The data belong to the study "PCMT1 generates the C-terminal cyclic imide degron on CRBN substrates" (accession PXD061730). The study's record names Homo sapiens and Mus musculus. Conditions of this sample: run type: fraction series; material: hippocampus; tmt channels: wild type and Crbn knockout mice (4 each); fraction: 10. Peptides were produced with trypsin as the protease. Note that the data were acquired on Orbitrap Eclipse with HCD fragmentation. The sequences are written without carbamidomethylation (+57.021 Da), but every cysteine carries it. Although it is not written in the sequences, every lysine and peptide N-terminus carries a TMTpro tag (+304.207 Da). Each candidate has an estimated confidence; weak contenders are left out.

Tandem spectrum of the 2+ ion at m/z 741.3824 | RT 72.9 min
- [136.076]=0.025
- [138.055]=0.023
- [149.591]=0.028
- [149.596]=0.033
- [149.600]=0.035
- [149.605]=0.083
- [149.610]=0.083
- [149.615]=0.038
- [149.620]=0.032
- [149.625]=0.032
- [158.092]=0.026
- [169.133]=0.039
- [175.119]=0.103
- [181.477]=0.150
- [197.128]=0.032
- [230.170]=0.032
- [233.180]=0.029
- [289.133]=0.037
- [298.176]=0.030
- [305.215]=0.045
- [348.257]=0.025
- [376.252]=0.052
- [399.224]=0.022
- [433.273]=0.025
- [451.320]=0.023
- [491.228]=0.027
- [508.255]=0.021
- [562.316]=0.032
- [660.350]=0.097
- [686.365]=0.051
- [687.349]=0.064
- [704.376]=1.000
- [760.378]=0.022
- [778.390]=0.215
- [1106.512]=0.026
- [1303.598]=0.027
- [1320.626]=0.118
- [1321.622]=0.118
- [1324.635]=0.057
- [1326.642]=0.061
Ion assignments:
mz,ion
175.119,y1
508.255,y4
704.376,y6
1106.512,y10
376.252,b1
433.273,b2
562.316,b3
778.390,b5
158.092,y1-NH3
289.133,y2-NH3
491.228,y4-NH3
686.365,y6-H2O
687.349,y6-NH3
760.378,b5-H2O
348.257,a1
169.133,internal-PV-CO
197.128,internal-PV
298.176,internal-PVT
399.224,internal-PVTT
305.215,tag ion
Best candidate: AGETDPVTTMR - 99%
PTMs: only the fixed ones; Chemical formula: C55[13C]7H105N15[15N]2O22S; Monoisotopic mass: 1480.7516 Da; Precursor error: -0.9 ppm; Explained intensity: 63%; Backbone bonds with an ion: 6 of 10; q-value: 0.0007; Measured neutral mass: 1480.750 Da; Termini: one end was not made by the enzyme; Residues whose order the peaks leave open: T4-D5, P6-V7, T8-M10